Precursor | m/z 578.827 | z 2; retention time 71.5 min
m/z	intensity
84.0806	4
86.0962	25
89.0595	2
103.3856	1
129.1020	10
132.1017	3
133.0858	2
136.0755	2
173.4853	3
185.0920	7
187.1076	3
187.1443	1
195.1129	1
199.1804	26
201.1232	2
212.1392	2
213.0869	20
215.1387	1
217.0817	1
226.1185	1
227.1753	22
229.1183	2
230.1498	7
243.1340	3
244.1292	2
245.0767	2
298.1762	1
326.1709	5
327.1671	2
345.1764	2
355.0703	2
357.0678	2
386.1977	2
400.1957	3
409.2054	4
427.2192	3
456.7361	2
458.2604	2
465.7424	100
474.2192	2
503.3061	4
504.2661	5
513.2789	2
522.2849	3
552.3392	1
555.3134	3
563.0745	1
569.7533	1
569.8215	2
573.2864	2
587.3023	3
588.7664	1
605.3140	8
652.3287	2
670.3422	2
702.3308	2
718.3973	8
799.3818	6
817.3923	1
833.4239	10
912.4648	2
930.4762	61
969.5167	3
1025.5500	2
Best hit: ILPDITKDEL (99%)
Modifications: none; Calculated monoisotopic mass: 1155.6387 Da; Explained intensity: 85%; Source protein: Large ribosomal subunit protein uL15m (MRPL15, Q9P015); Stretches of unproven order: K7-E9
Interpreted peaks: y1 (132.1017), y4 (504.2661), y5 (605.3140), y6 (718.3973), y7 (833.4239), y8 (930.4762), y8^2+ (465.7424), y9^2+ (522.2849), b2 (227.1753), b5 (552.3392), b9 (1025.5500), b9^2+ (513.2789), y2-H2O (243.1340), y5-H2O (587.3023), y8-H2O (912.4648), y8-H2O^2+ (456.7361), a2 (199.1804), p-H2O^2+ (569.8215), int(PD-CO) (185.0920), int(IT-CO) (187.1443), int(DI-CO) (201.1232), int(TK-H2O) (212.1392), int(PD) (213.0869), int(IT) (215.1387), int(DE-CO) (217.0817), int(DI) (229.1183), int(TK) (230.1498), int(KD) (244.1292), int(DE) (245.0767), int(LPD) (326.1709), int(TKD-H2O) (327.1671), int(TKD) (345.1764), int(PDIT) (427.2192), int(DITK) (458.2604), int(TKDE) (474.2192), int(PDITK) (555.3134), int(PDITKD) (670.3422), imm. K-NH3 (84.0806), imm. L/I (86.0962)

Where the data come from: The biological source of the sample is Homo sapiens. Experimental condition: run type: fraction series; strain: SK-N-MC expressing HLA-A*02:01; material: cells; health: Ewing sarcoma; treatment: interferon gamma; dose: 100 IU/mL; time: 24 h; extract: HLA class I peptides (bb7.2 immunoprecipitation); fraction: 2. No enzymatic digestion preceded the measurement of these peptides. Run on Orbitrap Fusion, fragmented with HCD.